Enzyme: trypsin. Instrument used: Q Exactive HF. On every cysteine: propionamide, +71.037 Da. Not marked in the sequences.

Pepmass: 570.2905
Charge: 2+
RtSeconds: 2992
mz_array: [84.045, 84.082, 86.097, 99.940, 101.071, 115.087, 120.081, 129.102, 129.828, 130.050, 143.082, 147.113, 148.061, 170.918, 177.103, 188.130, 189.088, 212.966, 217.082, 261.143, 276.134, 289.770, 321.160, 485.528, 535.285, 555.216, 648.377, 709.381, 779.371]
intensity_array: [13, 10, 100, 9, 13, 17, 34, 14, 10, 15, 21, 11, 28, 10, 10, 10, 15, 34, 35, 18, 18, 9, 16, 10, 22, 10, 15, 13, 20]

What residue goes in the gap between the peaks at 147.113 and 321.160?
That is a gap of 174.047, so it matches cysteine (C) with propionamide (residue mass 174.046).

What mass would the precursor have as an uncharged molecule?
It is 1138.566 Da, since (m/z − 1.00728) × 2 gives that value.

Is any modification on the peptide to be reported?
The answer is no.

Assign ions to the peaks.
86.097 imm(L/I), 217.082 b2, 120.081 imm(F), 276.134 internal FQ, 321.160 y2, 189.088 a2, 648.377 y5, 129.102 y1-H2O, 84.045 imm(E-H2O), 101.071 imm(Q), 147.113 y1, 84.082 imm(K-NH3)

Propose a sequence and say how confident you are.
SEFQITICK
Conf.: firm

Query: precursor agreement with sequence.
The calculated m/z comes out at 570.2919, for an error of -2.5 ppm.

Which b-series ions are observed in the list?
b2.